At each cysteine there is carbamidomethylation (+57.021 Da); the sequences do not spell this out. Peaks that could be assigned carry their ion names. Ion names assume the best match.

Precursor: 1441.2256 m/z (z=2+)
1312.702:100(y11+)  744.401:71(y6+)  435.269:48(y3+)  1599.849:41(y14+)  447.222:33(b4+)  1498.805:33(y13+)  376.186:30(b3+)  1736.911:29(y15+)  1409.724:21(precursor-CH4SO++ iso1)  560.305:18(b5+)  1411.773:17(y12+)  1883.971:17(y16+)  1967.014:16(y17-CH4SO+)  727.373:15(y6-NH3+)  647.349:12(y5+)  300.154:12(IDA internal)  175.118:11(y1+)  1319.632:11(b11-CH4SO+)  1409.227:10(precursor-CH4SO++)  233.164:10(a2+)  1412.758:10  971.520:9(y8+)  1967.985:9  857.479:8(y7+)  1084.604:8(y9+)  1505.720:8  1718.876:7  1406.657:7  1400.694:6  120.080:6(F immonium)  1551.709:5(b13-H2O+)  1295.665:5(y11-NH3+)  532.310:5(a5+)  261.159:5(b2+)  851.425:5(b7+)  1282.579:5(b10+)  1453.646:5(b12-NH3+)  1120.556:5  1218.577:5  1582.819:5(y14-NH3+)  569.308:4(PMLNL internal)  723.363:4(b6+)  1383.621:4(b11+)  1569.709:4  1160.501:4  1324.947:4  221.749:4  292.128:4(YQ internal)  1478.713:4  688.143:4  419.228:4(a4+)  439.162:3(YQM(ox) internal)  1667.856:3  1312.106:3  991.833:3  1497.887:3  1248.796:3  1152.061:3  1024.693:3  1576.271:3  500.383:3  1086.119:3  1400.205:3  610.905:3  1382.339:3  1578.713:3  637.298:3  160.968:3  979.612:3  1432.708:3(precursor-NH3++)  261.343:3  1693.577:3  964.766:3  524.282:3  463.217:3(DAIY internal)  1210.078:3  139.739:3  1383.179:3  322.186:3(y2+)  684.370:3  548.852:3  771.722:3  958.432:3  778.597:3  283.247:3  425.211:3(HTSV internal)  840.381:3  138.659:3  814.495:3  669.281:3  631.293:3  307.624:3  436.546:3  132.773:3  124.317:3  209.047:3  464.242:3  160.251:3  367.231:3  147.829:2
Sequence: FIDAIYQM(ox)FHTSVPMLNLPPDLFR, firm, 99%
Modified residues: oxidation on M8; Elemental formula: C135H201N31O35S2; Theoretical neutral mass: 2880.4343 Da; Precursor mass error: +0.8 ppm; Protein match: Cholesterol side-chain cleavage enzyme, mitochondrial (CYP11A1, P05108); Organism: Homo sapiens; Observed mass: 2880.437 Da

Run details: The sample derives from Homo sapiens. Experimental condition: clinical group: histologically normal; time: fetal; material: testis; extract: basic reversed-phase peptide fractionation; method: basic reversed-phase fractionation, LTQ Orbitrap Elite; fraction: 04. Proteins were cut into peptides with trypsin. The fragments were produced by HCD.